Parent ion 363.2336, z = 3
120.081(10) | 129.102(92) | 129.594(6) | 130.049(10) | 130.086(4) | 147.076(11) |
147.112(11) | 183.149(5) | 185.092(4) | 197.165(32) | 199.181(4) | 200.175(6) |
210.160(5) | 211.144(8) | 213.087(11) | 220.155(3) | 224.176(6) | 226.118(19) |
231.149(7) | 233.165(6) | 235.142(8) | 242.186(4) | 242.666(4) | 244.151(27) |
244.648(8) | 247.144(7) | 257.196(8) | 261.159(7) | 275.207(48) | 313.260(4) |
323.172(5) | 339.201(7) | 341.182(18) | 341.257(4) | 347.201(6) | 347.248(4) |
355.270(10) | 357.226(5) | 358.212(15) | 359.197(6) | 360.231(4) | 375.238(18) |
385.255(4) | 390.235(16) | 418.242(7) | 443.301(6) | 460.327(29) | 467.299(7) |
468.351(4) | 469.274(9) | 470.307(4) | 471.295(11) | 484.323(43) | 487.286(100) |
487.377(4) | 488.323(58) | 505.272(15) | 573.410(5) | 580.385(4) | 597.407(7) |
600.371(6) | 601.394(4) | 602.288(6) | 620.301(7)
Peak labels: {"120.081": "F immonium", "129.102": "y1-18", "129.594": "y2-17^2", "130.086": "y1-17", "147.112": "y1", "185.092": "int. PD-28", "200.175": "a2", "210.160": "b2-18", "211.144": "b2-17", "213.087": "int. PD", "233.165": "int. FL-28", "235.142": "y4-18^2", "244.151": "y4^2", "247.144": "int. VF", "257.196": "y2-18", "261.159": "int. FL", "275.207": "y2", "341.182": "int. PDK", "347.248": "a3", "357.226": "y6^2", "358.212": "b3-17", "375.238": "b3", "390.235": "y3", "460.327": "a4", "469.274": "y4-18", "470.307": "b4-18", "471.295": "b8^2", "487.286": "y4", "488.323": "b4", "600.371": "y5"}
Suggested sequence: KVFLLPDKK (0.99)
Modified residues: none | Formula: C53H90N12O12 | Precursor error: -1.1 ppm | Intensity explained: 67% | Cleavages seen: 6 of 8 | Stretches of unproven order: K1-F3

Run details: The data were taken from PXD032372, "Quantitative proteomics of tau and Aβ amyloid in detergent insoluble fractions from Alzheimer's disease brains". The sample under study is from Homo sapiens. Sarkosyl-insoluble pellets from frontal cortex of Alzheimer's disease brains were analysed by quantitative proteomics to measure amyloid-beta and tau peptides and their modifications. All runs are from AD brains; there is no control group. Sample conditions: material: frontal cortex; clinical group: Alzheimer's disease. The digesting enzyme was Lys-N. Fragmentation: HCD; instrument: Orbitrap Eclipse.